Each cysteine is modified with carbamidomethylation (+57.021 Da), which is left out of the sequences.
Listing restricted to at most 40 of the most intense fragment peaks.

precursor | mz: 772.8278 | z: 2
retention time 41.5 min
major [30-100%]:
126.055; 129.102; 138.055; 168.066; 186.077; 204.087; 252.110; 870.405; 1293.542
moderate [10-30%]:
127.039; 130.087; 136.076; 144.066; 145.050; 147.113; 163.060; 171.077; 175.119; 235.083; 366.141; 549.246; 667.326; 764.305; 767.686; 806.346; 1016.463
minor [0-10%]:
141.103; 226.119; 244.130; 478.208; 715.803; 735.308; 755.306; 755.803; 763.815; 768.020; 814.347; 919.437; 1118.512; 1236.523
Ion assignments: 147.113 y1, 478.208 y4, 549.246 y5, 735.308 y7, 806.346 y8, 919.437 y9, 1236.523 y12, 1293.542 y13, 715.803 y14++, 252.110 b2, 129.102 y1-H2O, 130.087 y1-NH3, 244.130 y2-NH3, 235.083 b2-NH3, 763.815 precursor-H2O++, 764.305 precursor-NH3++
Possible identities:
  NHGSDDLAADACGNK [99%]
Modified residues: only the fixed ones; Molecular formula: C59H93N21O26S; Calculated monoisotopic mass: 1543.6321 Da; Mass error: +5.8 ppm; Share of listed intensity explained: 31%; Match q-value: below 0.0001; Protein match: Gamma-interferon-inducible lysosomal thiol reductase (A0A8R1WJK2); Species: Bombyx mori; Order not shown by the fragments: S4-D6, A9-D10, C12-N14

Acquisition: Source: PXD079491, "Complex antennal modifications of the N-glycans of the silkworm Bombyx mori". In terms of species, the sample is from Bombyx mori. Sample conditions: extract: HILIC glycopeptide enrichment, trypsin in-solution digest. Proteins were proteolysed with trypsin. Mass spectrometer Q Exactive HF, fragmentation HCD.